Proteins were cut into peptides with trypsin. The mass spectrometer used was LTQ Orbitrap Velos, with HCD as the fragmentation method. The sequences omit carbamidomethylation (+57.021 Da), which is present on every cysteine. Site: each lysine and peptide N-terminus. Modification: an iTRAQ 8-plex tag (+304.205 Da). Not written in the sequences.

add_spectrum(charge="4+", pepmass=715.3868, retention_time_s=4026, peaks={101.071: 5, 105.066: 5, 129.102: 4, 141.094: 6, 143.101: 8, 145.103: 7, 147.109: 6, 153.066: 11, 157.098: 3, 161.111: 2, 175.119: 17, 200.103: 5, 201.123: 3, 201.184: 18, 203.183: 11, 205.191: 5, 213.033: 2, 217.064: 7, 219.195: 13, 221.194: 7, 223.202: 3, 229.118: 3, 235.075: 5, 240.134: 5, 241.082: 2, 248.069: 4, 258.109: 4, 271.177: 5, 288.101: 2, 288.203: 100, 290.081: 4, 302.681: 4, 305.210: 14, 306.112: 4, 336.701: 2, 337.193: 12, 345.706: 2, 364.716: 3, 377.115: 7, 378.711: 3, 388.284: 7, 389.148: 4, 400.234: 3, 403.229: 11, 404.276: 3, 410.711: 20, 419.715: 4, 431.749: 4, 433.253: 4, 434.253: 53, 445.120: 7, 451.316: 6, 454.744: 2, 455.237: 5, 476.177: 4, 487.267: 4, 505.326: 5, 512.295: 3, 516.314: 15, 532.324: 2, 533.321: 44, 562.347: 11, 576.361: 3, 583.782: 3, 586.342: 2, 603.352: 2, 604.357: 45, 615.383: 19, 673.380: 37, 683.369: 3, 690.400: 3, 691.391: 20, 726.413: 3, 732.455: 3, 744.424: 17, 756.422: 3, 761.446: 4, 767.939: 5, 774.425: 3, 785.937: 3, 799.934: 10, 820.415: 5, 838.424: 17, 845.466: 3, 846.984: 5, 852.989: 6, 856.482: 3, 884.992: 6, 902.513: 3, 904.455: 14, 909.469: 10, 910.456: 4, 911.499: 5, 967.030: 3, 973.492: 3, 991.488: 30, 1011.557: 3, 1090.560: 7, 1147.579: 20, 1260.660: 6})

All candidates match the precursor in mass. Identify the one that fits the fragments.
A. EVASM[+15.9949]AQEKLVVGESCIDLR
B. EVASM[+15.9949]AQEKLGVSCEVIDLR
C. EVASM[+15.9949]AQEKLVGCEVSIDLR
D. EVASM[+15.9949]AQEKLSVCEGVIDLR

Select B (EVASM[+15.9949]AQEKLGVSCEVIDLR). Ion types: b and y; matched: 16 for A, 22 for B, 18 for C and 18 for D.

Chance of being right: 99%
Marked peaks: 288.203 = y2, 434.253 = b1, 604.357 = b3, 533.321 = b2, 673.380 = b4-H2O, 991.488 = y8, 1147.579 = y10, 691.391 = b4, 615.383 = y5, 175.119 = y1, 838.424 = b5, 744.424 = y6, 516.314 = y4, 904.455 = y7, 305.210 = intact tag, 403.229 = y3, 562.347 = internal-EK, 799.934 = b9²⁺, 909.469 = b6, 1090.560 = y9, 377.115 = internal-SCE, 217.064 = internal-SM[+15.9949]-H2O, 884.992 = b11²⁺, 1260.660 = y11, 505.326 = a2, 200.103 = internal-AQ, 846.984 = y12²⁺, 820.415 = b5-H2O, 235.075 = internal-SM[+15.9949], 101.071 = immonium Q, 911.499 = y13²⁺, 271.177 = y2-NH3, 306.112 = internal-ASM[+15.9949], 761.446 = internal-AQEK, 389.148 = internal-CEV, 248.069 = internal-SC, 129.102 = internal-GV-CO, 258.109 = internal-QE, 290.081 = internal-CE, 476.177 = internal-M[+15.9949]AQE, 690.400 = internal-QEK, 774.425 = b5-CH4SO, 576.361 = a3, 229.118 = internal-EV, 845.466 = b6-CH4SO, 732.455 = internal-EKLG, 856.482 = b10²⁺, 201.123 = internal-EV-CO, 157.098 = internal-GV, 967.030 = y14-NH3²⁺, 726.413 = y6-H2O, 586.342 = b3-H2O, 288.101 = internal-ASM[+15.9949]-H2O